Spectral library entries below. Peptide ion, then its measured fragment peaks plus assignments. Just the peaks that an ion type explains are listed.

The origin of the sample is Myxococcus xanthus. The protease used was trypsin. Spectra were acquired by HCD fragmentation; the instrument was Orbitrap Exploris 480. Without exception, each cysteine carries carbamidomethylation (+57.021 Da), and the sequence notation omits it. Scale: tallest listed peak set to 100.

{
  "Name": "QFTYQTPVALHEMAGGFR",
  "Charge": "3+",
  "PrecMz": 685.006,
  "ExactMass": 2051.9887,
  "ions": {"642.830": [100, "y12^2"], "693.354": [79, "y13^2"], "679.002": [76, "precursor-H2O^3"], "767.350": [58, "y7"], "904.408": [56, "y8"], "1018.506": [50, "b9-H2O"], "1284.653": [42, "y12"], "748.871": [38, "y14-NH3^2"], "452.707": [37, "y8^2"], "1017.496": [33, "y9"], "638.308": [30, "y6"], "1088.534": [28, "y10"], "889.439": [24, "y16^2"], "360.155": [23, "b3-NH3"], "276.135": [20, "b2"], "292.130": [20, "internal-YQ"], "748.377": [19, "y14-H2O^2"], "838.919": [18, "y15^2"], "757.383": [18, "y14^2"], "544.772": [17, "y10^2"], "947.460": [15, "b8-H2O"], "268.166": [15, "internal-PVA"], "359.171": [13, "b3-H2O"], "259.105": [13, "b2-NH3"], "393.176": [12, "internal-TYQ"]}
}
Chance of being right: 99%

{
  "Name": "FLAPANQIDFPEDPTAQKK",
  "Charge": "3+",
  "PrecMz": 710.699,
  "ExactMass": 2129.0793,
  "ions": {"261.160": [100, "b2"], "899.957": [72, "y16^2"], "672.407": [67, "y6"], "1013.522": [59, "y9"], "935.455": [58, "y17^2"], "1275.621": [34, "y11"], "332.197": [32, "b3"], "1160.580": [31, "y10"], "639.312": [28, "internal-PANQID"], "507.264": [23, "y9^2"], "411.199": [17, "internal-PANQ"], "580.802": [16, "y10^2"], "787.423": [16, "y7"], "336.707": [16, "y6^2"], "600.304": [15, "y16^3"], "916.466": [15, "y8"], "342.131": [15, "internal-PED"], "524.282": [14, "internal-PANQI"], "1388.711": [13, "y12"], "283.142": [13, "internal-PAN"]}
}
Chance of being right: 99%